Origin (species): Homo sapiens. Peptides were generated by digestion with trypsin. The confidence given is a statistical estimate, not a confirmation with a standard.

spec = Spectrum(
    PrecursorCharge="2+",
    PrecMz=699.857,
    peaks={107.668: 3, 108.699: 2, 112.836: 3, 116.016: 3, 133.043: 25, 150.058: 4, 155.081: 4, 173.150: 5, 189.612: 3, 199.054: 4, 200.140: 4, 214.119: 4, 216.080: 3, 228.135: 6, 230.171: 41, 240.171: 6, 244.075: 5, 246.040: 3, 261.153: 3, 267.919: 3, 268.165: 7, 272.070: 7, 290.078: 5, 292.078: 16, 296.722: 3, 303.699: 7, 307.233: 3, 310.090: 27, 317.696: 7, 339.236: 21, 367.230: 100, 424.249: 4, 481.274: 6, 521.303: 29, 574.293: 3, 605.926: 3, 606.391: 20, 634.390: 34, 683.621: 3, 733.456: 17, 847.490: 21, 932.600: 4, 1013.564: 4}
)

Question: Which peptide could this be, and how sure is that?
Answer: (tmt)-HPGIVNLEC(cam)M
Confidence: 99%

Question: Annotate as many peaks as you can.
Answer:
y1+: 150.058
y2+: 310.090
b1+: 367.230
b3+: 521.303
b4+: 634.390
b5+: 733.456
b6+: 847.490
b6++: 424.249
y2-H2O+: 292.078
a1+: 339.236
a4+: 606.391
int(PG): 155.081
int(NL-CO): 200.140
int(VN): 214.119
int(NL): 228.135
int(PGI): 268.165
int(EC(cam)-H2O): 272.070
int(EC(cam)): 290.078
int(PGIVN): 481.274
Imm-C(cam): 133.043
cleaved tag: 230.171

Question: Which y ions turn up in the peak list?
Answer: y1 and y2.

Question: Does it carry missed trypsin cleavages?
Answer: Zero.

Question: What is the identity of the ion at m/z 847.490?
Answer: That peak, m/z 847.490, is b6+: the first 6 residues (HPGIVN), charge 1+.